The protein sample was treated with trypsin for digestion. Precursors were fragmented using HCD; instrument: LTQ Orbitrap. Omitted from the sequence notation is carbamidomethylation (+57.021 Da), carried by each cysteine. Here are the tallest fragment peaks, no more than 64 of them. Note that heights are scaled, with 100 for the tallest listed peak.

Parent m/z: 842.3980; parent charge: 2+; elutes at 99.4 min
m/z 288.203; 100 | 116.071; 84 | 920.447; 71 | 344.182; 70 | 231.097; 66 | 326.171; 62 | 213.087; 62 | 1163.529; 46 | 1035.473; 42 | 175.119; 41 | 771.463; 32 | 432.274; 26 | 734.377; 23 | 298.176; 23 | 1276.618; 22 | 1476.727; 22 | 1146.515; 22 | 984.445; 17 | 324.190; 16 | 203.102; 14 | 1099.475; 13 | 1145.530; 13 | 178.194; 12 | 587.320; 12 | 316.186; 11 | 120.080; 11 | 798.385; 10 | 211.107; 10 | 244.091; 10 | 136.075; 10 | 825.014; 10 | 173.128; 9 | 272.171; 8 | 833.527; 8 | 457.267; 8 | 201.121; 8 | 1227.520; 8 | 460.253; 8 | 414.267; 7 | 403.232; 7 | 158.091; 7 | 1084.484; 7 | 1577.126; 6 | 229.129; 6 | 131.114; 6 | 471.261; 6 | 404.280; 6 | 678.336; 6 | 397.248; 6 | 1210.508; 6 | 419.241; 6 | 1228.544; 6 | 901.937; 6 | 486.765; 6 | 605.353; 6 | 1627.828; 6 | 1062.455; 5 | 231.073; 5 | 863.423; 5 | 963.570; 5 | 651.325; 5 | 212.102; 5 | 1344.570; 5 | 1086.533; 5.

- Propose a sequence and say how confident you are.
  [Dimethyl]-DSLLQDGEFTM[Oxidation]DLR [probable, 90%]

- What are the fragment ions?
  116.071 a1, 120.080 immonium F, 158.091 y1-NH3, 175.119 y1, 203.102 a2, 213.087 b2-H2O, 231.097 b2, 244.091 QD internal, 288.203 y2, 316.186 a3, 326.171 b3-H2O, 344.182 b3, 403.232 y3, 457.267 b4, 587.320 y5-CH4SO, 798.385 y6, 863.423 y7-CH4SO, 920.447 y8-CH4SO, 984.445 y8, 1035.473 y9-CH4SO, 1099.475 y9, 1163.529 y10-CH4SO, 1210.508 y10-NH3, 1227.520 y10, 1276.618 y11-CH4SO, 1476.727 y13-CH4SO

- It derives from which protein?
  Profilin-1 (Pfn1, P62962), residues 76 to 89.

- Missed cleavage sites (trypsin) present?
  Missed cleavages: none.

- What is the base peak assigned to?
  At m/z 288.203: y2, corresponding to the last 2 residues (LR), charge 1+.

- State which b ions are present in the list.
  b2, b3 and b4.